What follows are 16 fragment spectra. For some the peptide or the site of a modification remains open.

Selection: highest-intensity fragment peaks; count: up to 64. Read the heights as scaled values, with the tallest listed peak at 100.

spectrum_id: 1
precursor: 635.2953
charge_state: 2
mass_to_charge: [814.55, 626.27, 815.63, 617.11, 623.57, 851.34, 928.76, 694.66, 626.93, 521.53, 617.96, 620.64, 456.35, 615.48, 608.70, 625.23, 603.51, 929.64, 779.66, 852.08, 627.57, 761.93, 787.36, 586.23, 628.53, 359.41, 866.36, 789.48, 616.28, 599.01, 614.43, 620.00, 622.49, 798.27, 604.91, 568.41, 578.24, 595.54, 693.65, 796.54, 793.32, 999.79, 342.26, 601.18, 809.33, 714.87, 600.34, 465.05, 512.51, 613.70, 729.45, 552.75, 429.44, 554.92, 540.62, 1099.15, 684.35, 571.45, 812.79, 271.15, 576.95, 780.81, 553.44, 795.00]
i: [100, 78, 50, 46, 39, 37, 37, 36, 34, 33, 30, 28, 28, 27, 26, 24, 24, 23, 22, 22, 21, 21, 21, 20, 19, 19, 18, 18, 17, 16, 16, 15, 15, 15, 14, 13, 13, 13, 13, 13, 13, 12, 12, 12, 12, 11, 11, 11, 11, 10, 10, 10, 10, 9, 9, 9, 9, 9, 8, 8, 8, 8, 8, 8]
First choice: GNVANPNEDPSR
Confidence in the match: firm
Annotated peaks:
y(3)+: 359.41
y(5)+: 603.51
y(7)+: 814.55
y(8)+: 928.76
y(8)++: 465.05
y(9)+: 999.79
b(3)+: 271.15
b(4)+: 342.26
b(5)+: 456.35
b(6)+: 553.44
b(8)+: 796.54
p-H2O++: 626.27
y(7)+ M+1: 815.63
y(8)+ M+1: 929.64

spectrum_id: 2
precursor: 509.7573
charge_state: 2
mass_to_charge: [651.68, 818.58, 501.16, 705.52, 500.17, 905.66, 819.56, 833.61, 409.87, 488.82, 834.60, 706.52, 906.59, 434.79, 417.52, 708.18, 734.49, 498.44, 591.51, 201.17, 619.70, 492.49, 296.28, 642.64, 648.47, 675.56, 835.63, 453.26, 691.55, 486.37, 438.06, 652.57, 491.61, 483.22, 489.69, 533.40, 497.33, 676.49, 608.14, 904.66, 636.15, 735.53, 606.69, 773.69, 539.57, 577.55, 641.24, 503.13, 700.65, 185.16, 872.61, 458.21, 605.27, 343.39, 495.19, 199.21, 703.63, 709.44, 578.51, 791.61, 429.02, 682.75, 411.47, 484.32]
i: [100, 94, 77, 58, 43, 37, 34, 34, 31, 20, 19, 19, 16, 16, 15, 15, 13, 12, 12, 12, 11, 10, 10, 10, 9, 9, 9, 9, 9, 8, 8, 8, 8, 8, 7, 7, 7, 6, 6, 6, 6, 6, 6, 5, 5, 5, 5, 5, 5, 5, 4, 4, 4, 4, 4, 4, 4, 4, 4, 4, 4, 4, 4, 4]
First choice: ISLGDEGAEK
Confidence in the match: firm
Annotated peaks:
y(5)+: 533.40
y(6)+: 648.47
y(7)+: 705.52
y(8)+: 818.58
y(8)++: 409.87
y(9)+: 905.66
y(9)++: 453.26
b(2)+: 201.17
b(5)+: 486.37
b(9)+: 872.61
b(3)-H2O+: 296.28
a(4)+: 343.39
p-H2O++: 501.16
y(7)+ M+1: 706.52
y(8)+ M+1: 819.56
y(9)+ M+1: 906.59

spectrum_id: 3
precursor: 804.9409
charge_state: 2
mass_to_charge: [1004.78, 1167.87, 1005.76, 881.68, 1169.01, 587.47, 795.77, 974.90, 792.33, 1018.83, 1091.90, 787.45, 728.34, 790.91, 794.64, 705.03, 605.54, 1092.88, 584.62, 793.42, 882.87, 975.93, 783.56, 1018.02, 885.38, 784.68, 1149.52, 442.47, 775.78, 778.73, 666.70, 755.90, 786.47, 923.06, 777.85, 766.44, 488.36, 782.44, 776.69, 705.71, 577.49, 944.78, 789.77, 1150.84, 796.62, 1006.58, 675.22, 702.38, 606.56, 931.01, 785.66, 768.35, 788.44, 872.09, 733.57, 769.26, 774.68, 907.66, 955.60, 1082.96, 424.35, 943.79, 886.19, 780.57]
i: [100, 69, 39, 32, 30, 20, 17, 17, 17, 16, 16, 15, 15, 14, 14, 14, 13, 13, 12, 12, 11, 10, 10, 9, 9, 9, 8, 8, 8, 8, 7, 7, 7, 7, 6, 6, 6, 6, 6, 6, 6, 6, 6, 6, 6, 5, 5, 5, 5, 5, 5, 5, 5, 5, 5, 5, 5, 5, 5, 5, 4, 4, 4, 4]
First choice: VTAGIYPLQNTYIR
Confidence in the match: firm
Annotated peaks:
y(5)+: 666.70
y(6)+: 794.64
y(7)+: 907.66
y(8)+: 1004.78
y(9)+: 1167.87
y(9)++: 584.62
y(12)++: 705.03
b(5)+: 442.47
b(6)+: 605.54
b(9)+: 943.79
y(9)-NH3+: 1150.84
b(5)-H2O+: 424.35
b(6)-H2O+: 587.47
a(6)+: 577.49
b(6)+ M+1: 606.56
y(8)+ M+1: 1005.76
y(9)+ M+1: 1169.01

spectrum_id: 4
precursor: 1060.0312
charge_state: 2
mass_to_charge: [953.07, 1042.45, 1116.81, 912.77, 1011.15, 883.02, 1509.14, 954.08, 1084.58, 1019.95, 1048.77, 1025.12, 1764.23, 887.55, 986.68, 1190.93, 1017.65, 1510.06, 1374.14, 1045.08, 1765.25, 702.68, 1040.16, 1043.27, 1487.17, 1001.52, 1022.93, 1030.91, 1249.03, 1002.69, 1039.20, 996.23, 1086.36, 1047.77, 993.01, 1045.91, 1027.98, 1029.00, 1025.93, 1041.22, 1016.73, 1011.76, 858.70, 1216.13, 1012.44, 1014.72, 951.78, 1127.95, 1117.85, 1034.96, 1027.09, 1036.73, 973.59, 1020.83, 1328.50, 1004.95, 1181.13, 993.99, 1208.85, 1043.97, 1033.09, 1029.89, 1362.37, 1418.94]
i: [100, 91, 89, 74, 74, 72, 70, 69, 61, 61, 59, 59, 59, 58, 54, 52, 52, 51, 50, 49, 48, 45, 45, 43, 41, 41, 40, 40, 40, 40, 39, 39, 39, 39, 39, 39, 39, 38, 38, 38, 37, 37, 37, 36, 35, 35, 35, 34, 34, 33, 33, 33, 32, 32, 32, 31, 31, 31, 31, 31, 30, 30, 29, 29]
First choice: AFHPSAPYPAGIETAFSDLK
Confidence in the match: good
Annotated peaks: none made

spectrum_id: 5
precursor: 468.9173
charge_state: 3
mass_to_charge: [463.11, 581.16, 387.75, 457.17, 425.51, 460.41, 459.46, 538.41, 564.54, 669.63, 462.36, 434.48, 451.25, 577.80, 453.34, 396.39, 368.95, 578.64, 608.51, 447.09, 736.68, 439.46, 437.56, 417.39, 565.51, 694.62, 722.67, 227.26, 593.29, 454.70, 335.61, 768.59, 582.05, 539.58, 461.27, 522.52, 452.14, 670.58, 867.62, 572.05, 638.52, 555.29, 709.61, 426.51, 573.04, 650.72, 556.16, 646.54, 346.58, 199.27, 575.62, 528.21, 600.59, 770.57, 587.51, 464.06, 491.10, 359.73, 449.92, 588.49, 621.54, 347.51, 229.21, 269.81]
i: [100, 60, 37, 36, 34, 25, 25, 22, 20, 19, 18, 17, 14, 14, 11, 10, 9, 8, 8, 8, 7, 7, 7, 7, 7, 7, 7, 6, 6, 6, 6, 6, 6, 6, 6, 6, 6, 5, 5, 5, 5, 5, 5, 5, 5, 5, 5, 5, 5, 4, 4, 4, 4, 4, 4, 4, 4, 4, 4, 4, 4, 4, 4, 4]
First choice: LIHSSPTMLFMK
Confidence in the match: firm
Annotated peaks:
y(3)+: 425.51
y(5)+: 669.63
y(6)+: 770.57
y(11)++: 646.54
b(2)+: 227.26
b(4)+: 451.25
b(7)+: 736.68
b(7)++: 368.95
b(10)++: 564.54
y(10)-H2O++: 581.16
y(7)++ or b(8)++: 434.48
y(4)+ or b(5)+: 538.41
p-H2O+++: 463.11
y(3)+ M+1: 426.51
b(4)+ M+1: 452.14
y(5)+ M+1: 670.58

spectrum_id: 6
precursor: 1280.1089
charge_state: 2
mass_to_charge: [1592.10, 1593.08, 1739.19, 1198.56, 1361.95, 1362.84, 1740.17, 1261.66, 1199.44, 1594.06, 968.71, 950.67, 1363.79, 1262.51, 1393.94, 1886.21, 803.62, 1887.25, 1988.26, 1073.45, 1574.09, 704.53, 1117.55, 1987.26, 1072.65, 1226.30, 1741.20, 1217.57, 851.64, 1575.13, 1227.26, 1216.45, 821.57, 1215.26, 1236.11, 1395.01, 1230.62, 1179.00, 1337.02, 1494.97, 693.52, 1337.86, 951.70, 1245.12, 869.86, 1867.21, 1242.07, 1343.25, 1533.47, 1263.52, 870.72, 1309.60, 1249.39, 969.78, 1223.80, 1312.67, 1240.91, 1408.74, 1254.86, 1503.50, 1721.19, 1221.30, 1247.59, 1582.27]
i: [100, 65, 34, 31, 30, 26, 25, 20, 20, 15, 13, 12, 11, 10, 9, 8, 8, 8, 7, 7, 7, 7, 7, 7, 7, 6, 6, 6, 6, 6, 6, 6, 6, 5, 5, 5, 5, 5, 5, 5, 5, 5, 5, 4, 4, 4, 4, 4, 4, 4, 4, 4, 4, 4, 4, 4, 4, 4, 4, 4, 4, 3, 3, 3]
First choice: YYFVTFFPTGGTEQEVTSMINK
Confidence in the match: good
Annotated peaks:
y(6)+: 693.52
y(12)+: 1337.02
y(13)+: 1393.94
y(14)+: 1494.97
y(15)+: 1592.10
y(16)+: 1739.19
y(17)+: 1886.21
y(18)+: 1987.26
y(21)++: 1198.56
b(6)+: 821.57
b(7)+: 968.71
b(10)+: 1223.80
b(16)+: 1867.21
y(15)-H2O+: 1574.09
b(6)-H2O+: 803.62
b(7)-H2O+: 950.67
b(7)+ M+1: 969.78
y(12)+ M+1: 1337.86
y(13)+ M+1: 1395.01
y(15)-H2O+ M+1: 1575.13
y(15)+ M+1: 1593.08
y(16)+ M+1: 1740.17
y(17)+ M+1: 1887.25
y(18)+ M+1: 1988.26

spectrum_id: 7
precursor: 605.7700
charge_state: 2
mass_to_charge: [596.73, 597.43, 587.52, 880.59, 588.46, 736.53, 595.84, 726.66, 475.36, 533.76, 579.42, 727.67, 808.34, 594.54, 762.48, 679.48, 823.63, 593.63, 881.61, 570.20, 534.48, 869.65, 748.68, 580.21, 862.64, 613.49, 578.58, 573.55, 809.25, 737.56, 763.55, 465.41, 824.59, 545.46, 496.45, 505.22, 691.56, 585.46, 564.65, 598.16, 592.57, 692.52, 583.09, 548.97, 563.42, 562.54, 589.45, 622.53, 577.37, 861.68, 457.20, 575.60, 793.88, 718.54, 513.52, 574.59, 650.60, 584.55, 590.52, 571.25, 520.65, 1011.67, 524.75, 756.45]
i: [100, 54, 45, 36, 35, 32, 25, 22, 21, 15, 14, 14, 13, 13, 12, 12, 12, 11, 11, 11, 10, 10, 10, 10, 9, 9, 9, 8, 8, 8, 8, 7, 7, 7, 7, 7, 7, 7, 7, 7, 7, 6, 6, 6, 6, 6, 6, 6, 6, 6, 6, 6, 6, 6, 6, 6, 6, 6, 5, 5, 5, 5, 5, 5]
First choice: GSGEGSGGFWNR
Confidence in the match: good
Annotated peaks:
y(4)+: 622.53
y(5)+: 679.48
y(6)+: 736.53
y(7)+: 823.63
y(8)+: 880.59
y(3)+ or b(6)+: 475.36
p-H2O++: 596.73
y(6)+ M+1: 737.56
y(7)+ M+1: 824.59
y(8)+ M+1: 881.61

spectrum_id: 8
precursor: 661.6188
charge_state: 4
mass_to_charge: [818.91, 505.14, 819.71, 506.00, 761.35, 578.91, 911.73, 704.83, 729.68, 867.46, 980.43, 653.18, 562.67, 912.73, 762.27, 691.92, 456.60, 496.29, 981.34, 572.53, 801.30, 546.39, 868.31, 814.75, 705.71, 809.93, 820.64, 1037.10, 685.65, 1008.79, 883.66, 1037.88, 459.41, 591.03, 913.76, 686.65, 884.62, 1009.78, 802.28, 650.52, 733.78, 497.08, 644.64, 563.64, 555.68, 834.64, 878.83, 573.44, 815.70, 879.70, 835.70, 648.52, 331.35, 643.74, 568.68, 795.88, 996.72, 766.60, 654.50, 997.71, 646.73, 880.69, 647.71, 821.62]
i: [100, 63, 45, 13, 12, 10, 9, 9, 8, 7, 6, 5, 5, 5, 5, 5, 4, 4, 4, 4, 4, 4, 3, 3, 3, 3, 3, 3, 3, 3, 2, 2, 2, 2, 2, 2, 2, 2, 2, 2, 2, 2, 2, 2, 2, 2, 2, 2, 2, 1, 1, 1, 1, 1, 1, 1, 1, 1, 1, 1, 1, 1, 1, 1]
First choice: AVQKPIYNHVSGLLDPPELIQSPK
Confidence in the match: good
Annotated peaks:
y(4)+: 459.41
y(5)+: 572.53
y(6)+: 685.65
y(7)+: 814.75
y(8)+: 911.73
y(9)+: 1008.79
y(9)++: 505.14
b(13)++: 704.83
b(14)++: 761.35
b(15)++: 818.91
b(18)++: 980.43
y(5)+ M+1: 573.44
y(7)+ M+1: 815.70
y(8)+ M+1: 912.73
y(9)+ M+1: 1009.78

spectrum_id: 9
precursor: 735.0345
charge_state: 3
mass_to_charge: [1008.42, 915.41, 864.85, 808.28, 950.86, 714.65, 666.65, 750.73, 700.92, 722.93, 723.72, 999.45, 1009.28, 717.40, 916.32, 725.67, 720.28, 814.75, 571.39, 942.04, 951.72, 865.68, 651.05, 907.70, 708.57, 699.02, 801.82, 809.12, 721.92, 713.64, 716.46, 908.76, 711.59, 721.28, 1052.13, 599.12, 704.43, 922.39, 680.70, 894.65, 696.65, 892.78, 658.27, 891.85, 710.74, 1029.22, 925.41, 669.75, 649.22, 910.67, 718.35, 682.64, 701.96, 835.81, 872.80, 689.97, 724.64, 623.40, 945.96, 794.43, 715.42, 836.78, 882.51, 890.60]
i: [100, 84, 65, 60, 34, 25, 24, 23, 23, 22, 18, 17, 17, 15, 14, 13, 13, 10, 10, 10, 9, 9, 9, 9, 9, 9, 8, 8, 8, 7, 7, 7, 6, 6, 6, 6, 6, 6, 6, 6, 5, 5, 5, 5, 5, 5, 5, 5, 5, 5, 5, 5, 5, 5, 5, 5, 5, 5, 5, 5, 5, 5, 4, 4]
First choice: TSDATLDGFVSLAHELADAAAK
Confidence in the match: firm
Annotated peaks:
y(9)+: 925.41
y(15)++: 750.73
y(16)++: 808.28
y(18)++: 915.41
y(19)++: 950.86
y(20)++: 1008.42
b(7)+: 704.43
b(14)++: 708.57
b(17)++ or y(17)++: 864.85

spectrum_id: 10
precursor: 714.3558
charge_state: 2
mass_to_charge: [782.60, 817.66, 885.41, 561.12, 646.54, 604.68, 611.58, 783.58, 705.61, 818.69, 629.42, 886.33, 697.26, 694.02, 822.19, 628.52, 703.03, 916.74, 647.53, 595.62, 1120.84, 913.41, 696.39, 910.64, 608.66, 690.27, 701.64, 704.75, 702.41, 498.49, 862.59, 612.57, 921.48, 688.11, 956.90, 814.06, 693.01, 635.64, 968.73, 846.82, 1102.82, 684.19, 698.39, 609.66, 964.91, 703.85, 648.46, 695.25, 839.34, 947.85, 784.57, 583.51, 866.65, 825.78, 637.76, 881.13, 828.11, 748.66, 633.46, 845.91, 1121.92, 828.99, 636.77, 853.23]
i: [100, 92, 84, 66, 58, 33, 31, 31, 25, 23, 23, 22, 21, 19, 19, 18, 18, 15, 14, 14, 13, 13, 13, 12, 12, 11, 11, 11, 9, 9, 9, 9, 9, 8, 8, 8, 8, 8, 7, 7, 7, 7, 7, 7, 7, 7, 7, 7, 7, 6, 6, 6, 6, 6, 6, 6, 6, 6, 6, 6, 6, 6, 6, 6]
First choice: GYSPLQPPYFMK
Confidence in the match: good
Annotated peaks:
y(6)+: 782.60
y(7)+: 910.64
y(9)+: 1120.84
y(9)++: 561.12
y(10)++: 604.68
b(6)+: 646.54
b(6)-H2O+: 628.52
b(6)-NH3+: 629.42
p-H2O++: 705.61
b(6)+ M+1: 647.53
y(6)+ M+1: 783.58
y(9)+ M+1: 1121.92

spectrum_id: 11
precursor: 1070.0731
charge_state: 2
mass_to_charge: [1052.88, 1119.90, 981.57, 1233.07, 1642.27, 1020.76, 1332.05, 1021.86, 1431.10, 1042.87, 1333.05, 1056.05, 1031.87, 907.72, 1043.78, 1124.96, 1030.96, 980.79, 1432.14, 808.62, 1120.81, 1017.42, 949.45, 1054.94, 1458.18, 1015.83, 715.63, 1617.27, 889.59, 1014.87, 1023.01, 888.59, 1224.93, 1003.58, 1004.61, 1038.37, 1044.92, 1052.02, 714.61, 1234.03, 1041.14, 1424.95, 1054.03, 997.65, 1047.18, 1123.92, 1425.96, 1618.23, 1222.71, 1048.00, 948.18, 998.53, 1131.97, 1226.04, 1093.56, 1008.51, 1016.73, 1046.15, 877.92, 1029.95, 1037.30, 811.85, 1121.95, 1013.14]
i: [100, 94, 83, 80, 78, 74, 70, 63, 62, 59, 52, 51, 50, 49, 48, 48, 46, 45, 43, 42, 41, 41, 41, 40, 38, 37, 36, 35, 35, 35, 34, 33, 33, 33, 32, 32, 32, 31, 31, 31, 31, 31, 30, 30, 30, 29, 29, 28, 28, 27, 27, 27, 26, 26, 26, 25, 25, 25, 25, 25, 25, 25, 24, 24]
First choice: WAQHWVVIGFNALEEIVK
Confidence in the match: good
Annotated peaks:
y(10)+: 1119.90
y(11)+: 1233.07
y(12)+: 1332.05
y(13)+: 1431.10
y(14)+: 1617.27
y(15)++: 877.92
b(6)+: 808.62
b(7)+: 907.72
b(8)+: 1020.76
b(10)+: 1224.93
y(10)+ M+1: 1120.81
b(10)+ M+1: 1226.04
y(11)+ M+1: 1234.03
y(12)+ M+1: 1333.05
y(13)+ M+1: 1432.14
y(14)+ M+1: 1618.23

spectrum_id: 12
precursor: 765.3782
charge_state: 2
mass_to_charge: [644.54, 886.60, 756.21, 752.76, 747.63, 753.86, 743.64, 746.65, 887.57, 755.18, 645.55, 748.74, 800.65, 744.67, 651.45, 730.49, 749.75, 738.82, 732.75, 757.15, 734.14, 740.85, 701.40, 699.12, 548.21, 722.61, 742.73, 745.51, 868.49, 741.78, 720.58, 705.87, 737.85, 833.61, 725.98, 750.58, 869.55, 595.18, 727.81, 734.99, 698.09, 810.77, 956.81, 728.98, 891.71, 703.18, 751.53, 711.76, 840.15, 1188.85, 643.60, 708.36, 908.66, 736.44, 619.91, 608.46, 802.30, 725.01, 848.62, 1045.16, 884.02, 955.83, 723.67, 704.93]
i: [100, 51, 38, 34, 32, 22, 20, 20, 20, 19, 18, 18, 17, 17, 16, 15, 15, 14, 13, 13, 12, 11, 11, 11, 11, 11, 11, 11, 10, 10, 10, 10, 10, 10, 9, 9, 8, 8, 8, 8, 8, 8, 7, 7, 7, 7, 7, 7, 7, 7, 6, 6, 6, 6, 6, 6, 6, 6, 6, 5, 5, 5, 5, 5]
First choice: LDQEDEGVPSTAIR
Confidence in the match: good
Annotated peaks:
y(6)+: 644.54
y(7)+: 743.64
y(8)+: 800.65
y(12)++: 651.45
b(6)+: 730.49
b(8)+: 886.60
b(8)-H2O+: 868.49
p-H2O++: 756.21
y(6)+ M+1: 645.55
b(8)+ M+1: 887.57

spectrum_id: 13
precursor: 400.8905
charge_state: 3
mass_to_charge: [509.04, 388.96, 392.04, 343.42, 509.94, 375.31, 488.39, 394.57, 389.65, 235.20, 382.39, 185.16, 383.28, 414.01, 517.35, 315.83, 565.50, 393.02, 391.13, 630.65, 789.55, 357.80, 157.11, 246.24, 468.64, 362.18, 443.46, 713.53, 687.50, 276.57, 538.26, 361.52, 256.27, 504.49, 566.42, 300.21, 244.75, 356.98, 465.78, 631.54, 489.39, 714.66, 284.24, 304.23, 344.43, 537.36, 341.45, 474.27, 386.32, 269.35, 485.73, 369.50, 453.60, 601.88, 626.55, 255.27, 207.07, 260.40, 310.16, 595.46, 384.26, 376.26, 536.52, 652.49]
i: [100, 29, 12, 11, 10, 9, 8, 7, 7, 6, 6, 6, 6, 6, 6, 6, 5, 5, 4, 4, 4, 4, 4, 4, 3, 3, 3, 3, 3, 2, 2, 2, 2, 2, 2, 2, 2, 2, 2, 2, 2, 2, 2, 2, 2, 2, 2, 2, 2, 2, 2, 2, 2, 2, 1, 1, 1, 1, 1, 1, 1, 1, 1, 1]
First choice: ALMHIFLAER
Confidence in the match: firm
Annotated peaks:
y(3)+: 375.31
y(4)+: 488.39
y(7)++: 443.46
y(8)++: 509.04
y(9)++: 565.50
b(2)+: 185.16
b(6)+: 713.53
b(7)++: 414.01
y(3)+ M+1: 376.26
y(4)+ M+1: 489.39
b(6)+ M+1: 714.66

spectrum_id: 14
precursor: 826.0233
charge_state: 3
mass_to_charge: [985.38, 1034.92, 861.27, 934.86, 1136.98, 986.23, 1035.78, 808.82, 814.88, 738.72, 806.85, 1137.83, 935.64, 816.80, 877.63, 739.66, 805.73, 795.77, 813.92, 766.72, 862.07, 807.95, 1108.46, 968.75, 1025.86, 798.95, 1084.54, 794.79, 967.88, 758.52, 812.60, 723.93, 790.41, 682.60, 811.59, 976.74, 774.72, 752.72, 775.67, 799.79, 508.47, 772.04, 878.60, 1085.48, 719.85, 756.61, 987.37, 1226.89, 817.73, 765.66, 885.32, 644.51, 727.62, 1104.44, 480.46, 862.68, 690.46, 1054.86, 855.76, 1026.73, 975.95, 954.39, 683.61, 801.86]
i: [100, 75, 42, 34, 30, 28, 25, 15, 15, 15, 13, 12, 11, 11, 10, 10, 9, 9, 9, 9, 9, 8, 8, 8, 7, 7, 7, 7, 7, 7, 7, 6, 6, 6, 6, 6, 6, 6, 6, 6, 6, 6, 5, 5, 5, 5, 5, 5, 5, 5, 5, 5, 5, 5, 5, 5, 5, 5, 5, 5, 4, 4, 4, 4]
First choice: GFGFVTFGDENSM(+15.99)QDAIDGMHGK
Confidence in the match: tentative
Alternative assignments: GFGFVTFGDENSMQDAIDGM(+15.99)HGK [speculative]
Annotated peaks (top candidate):
y(16)++: 861.27
y(17)++: 934.86
y(18)++: 985.38
y(19)++: 1034.92
b(21)++ or y(21)++: 1136.98

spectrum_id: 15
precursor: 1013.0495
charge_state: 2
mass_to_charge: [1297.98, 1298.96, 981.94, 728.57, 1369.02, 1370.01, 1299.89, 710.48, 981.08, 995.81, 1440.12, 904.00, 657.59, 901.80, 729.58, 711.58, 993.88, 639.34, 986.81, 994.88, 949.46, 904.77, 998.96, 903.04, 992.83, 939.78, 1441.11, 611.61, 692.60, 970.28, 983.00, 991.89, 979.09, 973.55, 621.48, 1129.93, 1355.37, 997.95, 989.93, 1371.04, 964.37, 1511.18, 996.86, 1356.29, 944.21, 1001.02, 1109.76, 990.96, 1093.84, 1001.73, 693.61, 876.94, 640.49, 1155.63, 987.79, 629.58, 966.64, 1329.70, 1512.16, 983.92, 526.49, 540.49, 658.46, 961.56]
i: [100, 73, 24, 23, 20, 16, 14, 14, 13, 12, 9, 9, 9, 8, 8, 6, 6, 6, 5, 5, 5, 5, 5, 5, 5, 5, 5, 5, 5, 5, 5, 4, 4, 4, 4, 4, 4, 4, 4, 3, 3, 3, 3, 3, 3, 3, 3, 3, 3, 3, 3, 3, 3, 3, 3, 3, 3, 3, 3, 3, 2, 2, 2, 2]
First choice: AVTTAAAAAPAIDPTLQDSLK
Confidence in the match: good
Annotated peaks:
y(8)+: 901.80
y(10)+: 1129.93
y(12)+: 1297.98
y(13)+: 1369.02
y(14)+: 1440.12
y(15)+: 1511.18
b(8)+: 657.59
b(9)+: 728.57
b(12)-H2O+: 991.89
a(8)+: 629.58
b(8)+ M+1: 658.46
b(9)+ M+1: 729.58
y(12)+ M+1: 1298.96
y(13)+ M+1: 1370.01
y(14)+ M+1: 1441.11
y(15)+ M+1: 1512.16

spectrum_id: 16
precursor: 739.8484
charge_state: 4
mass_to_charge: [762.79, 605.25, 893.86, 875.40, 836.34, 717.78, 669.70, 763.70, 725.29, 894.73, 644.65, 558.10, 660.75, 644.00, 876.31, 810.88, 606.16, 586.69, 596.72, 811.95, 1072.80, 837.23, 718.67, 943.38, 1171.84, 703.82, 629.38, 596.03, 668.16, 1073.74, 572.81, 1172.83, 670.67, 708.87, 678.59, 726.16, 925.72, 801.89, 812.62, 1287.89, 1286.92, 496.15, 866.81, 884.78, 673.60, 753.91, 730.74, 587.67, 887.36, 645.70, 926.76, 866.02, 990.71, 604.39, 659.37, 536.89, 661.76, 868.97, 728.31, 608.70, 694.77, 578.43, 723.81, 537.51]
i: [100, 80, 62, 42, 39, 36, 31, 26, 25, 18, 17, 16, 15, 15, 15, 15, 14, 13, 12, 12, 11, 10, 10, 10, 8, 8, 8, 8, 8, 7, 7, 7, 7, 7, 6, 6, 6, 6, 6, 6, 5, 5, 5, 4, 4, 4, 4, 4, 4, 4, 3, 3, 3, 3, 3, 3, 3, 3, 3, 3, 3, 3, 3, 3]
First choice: GGLALNHDFFVDFGEEPNGPALAHEM(+15.99)R
Confidence in the match: good
Annotated peaks:
y(5)+: 659.37
y(11)++: 605.25
y(12)++: 669.70
y(14)++: 762.79
y(16)++: 893.86
y(17)++: 943.38
y(17)+++: 629.38
b(11)++: 586.69
b(12)++: 644.00
b(13)++: 717.78
b(15)++: 810.88
b(16)++: 875.40
y(13)-NH3++ or y(13)-H2O++: 725.29
y(15)++ or b(24)+++: 836.34

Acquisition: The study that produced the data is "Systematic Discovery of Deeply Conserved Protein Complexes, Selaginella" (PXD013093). Sample: Selaginella moellendorffii. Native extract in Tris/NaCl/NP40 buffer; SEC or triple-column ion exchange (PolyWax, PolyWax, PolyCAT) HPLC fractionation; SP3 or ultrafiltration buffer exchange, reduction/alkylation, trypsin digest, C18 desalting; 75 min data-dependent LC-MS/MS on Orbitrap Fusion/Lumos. Cleavage enzyme: trypsin. Data acquired on Orbitrap Fusion Lumos. Expect fragment mass errors of up to 0.5 m/z.